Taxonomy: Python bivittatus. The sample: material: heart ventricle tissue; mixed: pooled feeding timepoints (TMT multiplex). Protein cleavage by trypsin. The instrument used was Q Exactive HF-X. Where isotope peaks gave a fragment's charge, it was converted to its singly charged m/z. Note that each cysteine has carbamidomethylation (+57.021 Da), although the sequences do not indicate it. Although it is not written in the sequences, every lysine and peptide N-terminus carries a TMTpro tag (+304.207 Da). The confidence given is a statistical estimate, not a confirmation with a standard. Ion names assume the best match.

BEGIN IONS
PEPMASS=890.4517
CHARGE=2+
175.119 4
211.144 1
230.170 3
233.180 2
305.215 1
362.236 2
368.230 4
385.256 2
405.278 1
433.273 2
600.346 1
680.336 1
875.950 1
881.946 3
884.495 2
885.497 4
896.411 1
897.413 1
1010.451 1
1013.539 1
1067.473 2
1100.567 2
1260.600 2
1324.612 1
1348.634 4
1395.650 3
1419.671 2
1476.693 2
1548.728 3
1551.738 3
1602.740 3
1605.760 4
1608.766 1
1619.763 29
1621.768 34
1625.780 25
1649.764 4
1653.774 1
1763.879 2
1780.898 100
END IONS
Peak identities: 175.119: y1 +R, 385.256: y3 +PL, 600.346: y6 +SGA, 884.495: y10, 1013.539: y11 +E, 1100.567: y12 +S, 1260.600: y13 +C, 362.236: b1 +G, 433.273: b2 +A, 680.336: b4 +SC, 896.411: b6 +SE, 1010.451: b8 +GG, 1067.473: b9 +G, 1324.612: b12 +LSG, 1395.650: b13 +A, 368.230: y3-NH3, 405.278: a2, 881.946: precursor-NH3++, 305.215: whole tag, 897.413: b6 13C
Likeliest peptide: GASCSEGGGLSGAPLR (prob. 0.99)
Modified residues: only the fixed ones | Monoisotopic mass: 1778.8906 Da | Matched intensity: 15% | Bond coverage: 12 of 15 | Source protein: Dihydroorotate dehydrogenase (quinone), mitochondrial (DHODH, A0A9F2QZP7) | Protein positions: 240-255 | Organism: Python bivittatus | Measured neutral mass: 1778.889 Da | Order not fixed by the main ion series: S11-G12, P14-L15